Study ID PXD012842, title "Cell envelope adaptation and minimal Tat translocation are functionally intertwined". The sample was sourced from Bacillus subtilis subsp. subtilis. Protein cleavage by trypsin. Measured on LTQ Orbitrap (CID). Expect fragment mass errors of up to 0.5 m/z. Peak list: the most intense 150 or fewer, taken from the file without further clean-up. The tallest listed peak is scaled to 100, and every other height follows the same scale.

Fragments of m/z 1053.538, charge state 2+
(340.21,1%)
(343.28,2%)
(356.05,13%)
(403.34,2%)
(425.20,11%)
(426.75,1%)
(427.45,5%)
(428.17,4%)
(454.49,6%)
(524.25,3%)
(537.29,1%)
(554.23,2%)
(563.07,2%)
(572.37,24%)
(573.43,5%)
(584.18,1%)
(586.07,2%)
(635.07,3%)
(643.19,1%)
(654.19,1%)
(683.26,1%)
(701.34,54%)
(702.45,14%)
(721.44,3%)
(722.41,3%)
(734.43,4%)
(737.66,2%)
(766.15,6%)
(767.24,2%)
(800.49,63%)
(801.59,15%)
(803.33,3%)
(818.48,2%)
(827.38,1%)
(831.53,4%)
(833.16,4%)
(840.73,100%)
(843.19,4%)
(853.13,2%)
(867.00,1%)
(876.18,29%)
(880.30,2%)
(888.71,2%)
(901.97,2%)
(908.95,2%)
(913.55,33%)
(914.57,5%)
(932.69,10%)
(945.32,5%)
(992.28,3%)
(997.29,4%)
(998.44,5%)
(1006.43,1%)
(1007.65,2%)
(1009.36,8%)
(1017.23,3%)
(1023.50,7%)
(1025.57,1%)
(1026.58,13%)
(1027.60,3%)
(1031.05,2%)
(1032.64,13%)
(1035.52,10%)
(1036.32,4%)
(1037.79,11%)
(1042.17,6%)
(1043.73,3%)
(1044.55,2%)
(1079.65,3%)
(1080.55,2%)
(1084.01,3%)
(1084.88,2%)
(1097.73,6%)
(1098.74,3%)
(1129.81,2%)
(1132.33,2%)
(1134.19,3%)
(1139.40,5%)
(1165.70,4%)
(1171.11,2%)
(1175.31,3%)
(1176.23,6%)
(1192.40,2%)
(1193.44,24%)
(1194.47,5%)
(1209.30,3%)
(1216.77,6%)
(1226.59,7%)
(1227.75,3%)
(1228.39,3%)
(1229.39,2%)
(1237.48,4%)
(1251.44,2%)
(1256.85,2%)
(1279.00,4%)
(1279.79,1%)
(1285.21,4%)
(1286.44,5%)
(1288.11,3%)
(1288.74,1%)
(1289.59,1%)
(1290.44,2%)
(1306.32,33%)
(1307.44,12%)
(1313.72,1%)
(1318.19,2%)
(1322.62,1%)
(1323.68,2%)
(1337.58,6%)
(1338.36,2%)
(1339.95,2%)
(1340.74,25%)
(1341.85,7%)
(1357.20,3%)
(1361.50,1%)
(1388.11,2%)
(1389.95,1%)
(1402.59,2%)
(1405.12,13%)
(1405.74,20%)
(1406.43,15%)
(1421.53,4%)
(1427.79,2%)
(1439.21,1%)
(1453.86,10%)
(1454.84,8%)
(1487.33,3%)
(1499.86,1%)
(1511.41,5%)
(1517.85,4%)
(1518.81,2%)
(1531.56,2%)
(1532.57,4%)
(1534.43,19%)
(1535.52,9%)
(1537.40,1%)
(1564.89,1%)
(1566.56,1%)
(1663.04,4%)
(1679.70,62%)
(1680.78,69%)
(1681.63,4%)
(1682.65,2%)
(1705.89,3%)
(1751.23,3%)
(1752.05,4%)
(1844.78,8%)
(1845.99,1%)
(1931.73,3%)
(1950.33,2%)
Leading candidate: [Delta:H(2)C(2)]-SELAPEINEALIVEFYSR (prob. 0.90)
Intensity explained: 62% | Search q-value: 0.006 | Source protein: Small ribosomal subunit protein uS4 (rpsD, P21466) | Organism: Bacillus subtilis | Measured neutral mass: 2105.061 Da | Order not shown by the fragments: S1-E2, S17-R18
Peak identities: 356.05 (b3), 425.20 (y3), 524.25 (b5), 554.23 (y4-H2O), 572.37 (y4), 573.43 (y4 isotope), 701.34 (y5), 702.45 (y5 isotope), 800.49 (y6), 801.59 (y6 isotope), 840.73 (y14++), 876.18 (y15++), 880.30 (b8), 913.55 (y7), 914.57 (y7 isotope), 932.69 (y16++), 1009.36 (b9), 1026.58 (y8), 1027.60 (y8 isotope), 1079.65 (y9-H2O), 1097.73 (y9), 1098.74 (y9 isotope), 1193.44 (b11), 1194.47 (b11 isotope), 1226.59 (y10), 1227.75 (y10 isotope), 1340.74 (y11), 1341.85 (y11 isotope), 1405.74 (b13), 1453.86 (y12), 1454.84 (y12 isotope), 1517.85 (b14-NH3), 1518.81 (b14-NH3 isotope), 1679.70 (y14), 1680.78 (y14 isotope), 1844.78 (b16)